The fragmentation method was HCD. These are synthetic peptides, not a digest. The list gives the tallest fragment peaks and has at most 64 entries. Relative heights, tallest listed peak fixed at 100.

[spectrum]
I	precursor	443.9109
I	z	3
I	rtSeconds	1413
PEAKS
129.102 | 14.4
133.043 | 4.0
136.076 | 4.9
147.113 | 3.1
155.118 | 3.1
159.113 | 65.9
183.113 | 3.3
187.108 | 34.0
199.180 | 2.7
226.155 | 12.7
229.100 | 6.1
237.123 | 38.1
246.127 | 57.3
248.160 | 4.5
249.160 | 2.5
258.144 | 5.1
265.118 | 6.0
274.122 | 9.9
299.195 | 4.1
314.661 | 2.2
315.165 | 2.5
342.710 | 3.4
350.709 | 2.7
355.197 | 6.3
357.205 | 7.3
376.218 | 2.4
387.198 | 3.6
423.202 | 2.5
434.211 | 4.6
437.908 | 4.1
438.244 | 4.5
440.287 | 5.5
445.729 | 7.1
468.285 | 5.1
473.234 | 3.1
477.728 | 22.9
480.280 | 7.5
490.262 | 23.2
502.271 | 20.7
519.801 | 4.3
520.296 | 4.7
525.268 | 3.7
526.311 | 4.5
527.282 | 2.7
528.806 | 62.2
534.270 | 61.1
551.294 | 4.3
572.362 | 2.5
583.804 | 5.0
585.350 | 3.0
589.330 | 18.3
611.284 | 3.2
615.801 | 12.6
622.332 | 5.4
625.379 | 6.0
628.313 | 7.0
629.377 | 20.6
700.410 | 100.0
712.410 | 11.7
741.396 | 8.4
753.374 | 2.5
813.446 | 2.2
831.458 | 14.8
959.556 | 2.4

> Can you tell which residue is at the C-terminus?
Lysine, i.e. K.

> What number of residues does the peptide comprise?
Residues: 11.

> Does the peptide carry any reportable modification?
Yep: carbamidomethylation on C1.

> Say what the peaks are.
147.113 y1, 248.160 y2, 376.218 y3, 490.262 y4, 589.330 y5, 831.458 y7, 959.556 y8, 480.280 y8++, 528.806 y9++, 585.350 y10++, 274.122 b2, 628.313 b5, 314.661 b5++, 741.396 b6, 129.102 y1-H2O, 473.234 y4-NH3, 237.123 y4-NH3++, 342.710 y6-H2O++, 813.446 y7-H2O, 519.801 y9-H2O++, 520.296 y9-NH3++, 611.284 b5-NH3, 133.043 a1, 246.127 a2, 437.908 precursor-H2O+++, 355.197 internal PKE, 468.285 internal LPKE, 438.244 precursor-H2O+++ isotope

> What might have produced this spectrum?
C[+57.0215]LPKEIVNQTK (confidence 99%)

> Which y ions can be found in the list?
y1, y2, y3, y4, y5, y7, y8, y9 and y10.

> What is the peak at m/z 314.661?
At m/z 314.661: b5++, corresponding to the first 5 residues (CLPKE), charge 2+.

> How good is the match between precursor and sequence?
The error is -1.0 ppm, given a calculated m/z of 443.9114.